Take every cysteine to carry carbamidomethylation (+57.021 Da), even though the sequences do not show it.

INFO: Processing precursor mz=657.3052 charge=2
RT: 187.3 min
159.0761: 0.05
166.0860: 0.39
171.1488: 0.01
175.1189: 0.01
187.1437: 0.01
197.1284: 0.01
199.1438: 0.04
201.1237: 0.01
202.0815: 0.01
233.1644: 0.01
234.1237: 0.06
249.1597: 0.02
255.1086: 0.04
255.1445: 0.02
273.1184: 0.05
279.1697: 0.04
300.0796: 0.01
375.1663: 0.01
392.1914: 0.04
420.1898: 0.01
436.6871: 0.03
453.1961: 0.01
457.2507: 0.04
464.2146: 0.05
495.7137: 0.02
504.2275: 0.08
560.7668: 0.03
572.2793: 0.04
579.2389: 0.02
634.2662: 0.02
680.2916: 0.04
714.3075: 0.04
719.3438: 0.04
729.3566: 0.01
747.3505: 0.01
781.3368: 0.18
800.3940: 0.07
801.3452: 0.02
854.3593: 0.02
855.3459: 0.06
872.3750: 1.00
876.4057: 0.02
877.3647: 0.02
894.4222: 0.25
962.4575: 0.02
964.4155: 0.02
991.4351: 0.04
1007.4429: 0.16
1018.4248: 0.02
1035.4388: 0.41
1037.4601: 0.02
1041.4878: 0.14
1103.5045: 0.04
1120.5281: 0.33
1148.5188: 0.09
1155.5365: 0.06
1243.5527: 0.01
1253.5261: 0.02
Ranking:
  ASNFLTTDYIF + a sodium ion in place of a proton (+21.982 Da) (site open) 90%
Source protein: Probable glyceraldehyde-3-phosphate dehydrogenase (PA2323, Q9I1F5)
Location: 531-541
Taxon: Pseudomonas aeruginosa
Precursor neutral mass: 1312.596 Da
Marked peaks: 166.0860 = y1 +F, 279.1697 = y2 +I, 579.2389 = y4 +D[Cation:Na]Y, 680.2916 = y5 +T, 781.3368 = y6 +T, 894.4222 = y7 +L, 1041.4878 = y8 +F, 1155.5365 = y9 +N, 159.0761 = b2 +AS, 273.1184 = b3 +N, 420.1898 = b4 +F, 872.3750 = b8, 1035.4388 = b9 +Y, 1148.5188 = b10 +I, 876.4057 = y7-H2O, 255.1086 = b3-H2O, 854.3593 = b8-H2O, 855.3459 = b8-NH3, 392.1914 = a4, 1007.4429 = a9, 1120.5281 = a10, 202.0815 = internal SN, 453.1961 = internal LTTD[Cation:Na]

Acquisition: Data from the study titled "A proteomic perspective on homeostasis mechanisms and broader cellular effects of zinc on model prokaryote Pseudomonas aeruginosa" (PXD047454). The sample was sourced from Pseudomonas aeruginosa PAO1. The sample: material: cells; medium: M9 minimal medium; time: 16 h (mid-log phase). Proteins were cut into peptides with trypsin. MS instrument: Q Exactive.